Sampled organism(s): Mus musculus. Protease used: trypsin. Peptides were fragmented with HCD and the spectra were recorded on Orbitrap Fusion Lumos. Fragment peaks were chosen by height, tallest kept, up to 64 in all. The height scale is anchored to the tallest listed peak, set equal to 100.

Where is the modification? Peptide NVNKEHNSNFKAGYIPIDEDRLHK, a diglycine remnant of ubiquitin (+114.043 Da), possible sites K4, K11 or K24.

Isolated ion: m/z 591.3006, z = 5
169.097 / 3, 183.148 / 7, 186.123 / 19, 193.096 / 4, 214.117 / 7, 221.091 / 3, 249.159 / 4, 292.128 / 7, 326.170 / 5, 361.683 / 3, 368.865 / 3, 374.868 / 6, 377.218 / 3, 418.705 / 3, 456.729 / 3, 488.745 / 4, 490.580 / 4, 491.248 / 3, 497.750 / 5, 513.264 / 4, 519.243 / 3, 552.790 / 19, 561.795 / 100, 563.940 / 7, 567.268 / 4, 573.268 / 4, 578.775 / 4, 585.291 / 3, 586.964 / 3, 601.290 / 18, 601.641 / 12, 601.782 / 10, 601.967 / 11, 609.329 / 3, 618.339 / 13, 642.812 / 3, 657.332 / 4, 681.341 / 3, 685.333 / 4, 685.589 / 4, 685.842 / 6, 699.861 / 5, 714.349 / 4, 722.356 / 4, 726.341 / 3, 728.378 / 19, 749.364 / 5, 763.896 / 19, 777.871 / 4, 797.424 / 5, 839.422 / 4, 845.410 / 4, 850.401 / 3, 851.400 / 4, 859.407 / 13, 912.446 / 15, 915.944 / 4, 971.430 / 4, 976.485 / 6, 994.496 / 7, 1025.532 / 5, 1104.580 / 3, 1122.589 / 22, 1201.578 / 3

Assigned site K11: NVNKEHNSNFK[GG]AGYIPIDEDRLHK. What is seen for b6++ at 361.683, b5 at 585.291 and b6 at 722.356 fits K11 and does not fit K4. Ion evidence (y9++ at 561.795, y12++ at 728.378 and y9 at 1122.589) fits K11, not K24.

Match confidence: 0.98
Fragment assignments:
  186.123 a2
  193.096 int(GY-CO)
  214.117 b2
  221.091 int(GY)
  292.128 int(AGY)
  326.170 int(PID)
  361.683 b6++
  374.868 y9+++
  418.705 b7++
  456.729 y7++
  513.264 y8++
  519.243 b9++
  552.790 y9-H2O++
  561.795 y9++
  573.268 b14+++
  585.291 b5
  609.329 y10-H2O++
  618.339 y10++
  699.861 y11++
  722.356 b6
  726.341 int(PIDEDR)
  728.378 y12++
  749.364 b12++
  763.896 y13++
  777.871 b13++
  797.424 y6
  850.401 b14-H2O++
  859.407 b14++
  912.446 y7
  915.944 b15++
  1025.532 y8
  1104.580 y9-H2O
  1122.589 y9